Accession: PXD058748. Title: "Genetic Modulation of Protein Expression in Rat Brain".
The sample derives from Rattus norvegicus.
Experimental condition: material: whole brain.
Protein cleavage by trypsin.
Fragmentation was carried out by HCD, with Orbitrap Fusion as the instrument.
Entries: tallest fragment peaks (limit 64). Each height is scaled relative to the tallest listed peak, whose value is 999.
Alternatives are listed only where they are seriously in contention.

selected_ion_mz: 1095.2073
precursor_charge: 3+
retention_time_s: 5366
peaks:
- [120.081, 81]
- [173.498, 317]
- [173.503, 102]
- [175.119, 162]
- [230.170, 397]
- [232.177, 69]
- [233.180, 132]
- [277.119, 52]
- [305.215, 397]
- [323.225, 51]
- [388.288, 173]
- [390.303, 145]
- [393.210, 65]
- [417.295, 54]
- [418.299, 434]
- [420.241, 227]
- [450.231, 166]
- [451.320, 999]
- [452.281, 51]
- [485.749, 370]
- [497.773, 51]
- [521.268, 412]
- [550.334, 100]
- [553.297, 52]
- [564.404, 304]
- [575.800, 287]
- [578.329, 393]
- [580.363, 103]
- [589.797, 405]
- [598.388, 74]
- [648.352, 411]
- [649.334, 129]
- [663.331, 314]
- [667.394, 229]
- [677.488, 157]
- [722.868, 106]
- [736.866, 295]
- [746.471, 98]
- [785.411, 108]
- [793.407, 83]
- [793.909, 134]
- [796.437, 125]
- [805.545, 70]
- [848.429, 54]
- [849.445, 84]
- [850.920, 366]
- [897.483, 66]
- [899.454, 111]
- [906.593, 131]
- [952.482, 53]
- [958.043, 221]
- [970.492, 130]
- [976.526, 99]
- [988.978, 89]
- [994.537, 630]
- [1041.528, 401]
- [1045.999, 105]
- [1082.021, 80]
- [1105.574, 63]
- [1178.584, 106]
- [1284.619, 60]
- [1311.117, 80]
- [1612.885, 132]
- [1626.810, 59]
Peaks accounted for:
- 451.320: y1 +K(+304.21)
- 580.363: y2 +E
- 667.394: y3 +S
- 796.437: y4 +E
- 897.483: y5 +T
- 994.537: y6 +P
- 497.773: y6 2+
- 420.241: b1 +(+304.21)-D
- 648.352: b3 +ID
- 785.411: b4 +H
- 393.210: b4 2+
- 899.454: b5 +N
- 450.231: b5 2+
- 970.492: b6 +A
- 485.749: b6 2+
- 1041.528: b7 +A
- 521.268: b7 2+
- 1178.584: b8 +H
- 589.797: b8 2+
- 663.331: b9 2+ +F
- 736.866: b10 2+ +F
- 793.407: b11 2+ +L
- 850.920: b12 2+ +D
- 988.978: b14 2+ +FE
- 1045.999: b15 2+ +N
- 976.526: y6-H2O
- 1105.574: y7-NH3
- 952.482: b6-H2O
- 277.119: internal FE
- 120.081: imm(F)
- 305.215: intact tag
- 793.909: b11 2+ 13C
Peptide candidates:
1) (+304.21)-DIDHNAAHFFLDFENAQPTESEK(+304.21), 0.99
Chemical formula: C134[13C]14H217N33[15N]4O47
Intensity explained: 60%
Bond coverage: 19 of 22
Protein: Similar to 0910001A06Rik protein (Predicted), isoform CRA_b (Cyrib, A6HRP7)
Location: 11-33
Taxon: Rattus norvegicus
Neutral mass: 3282.600 Da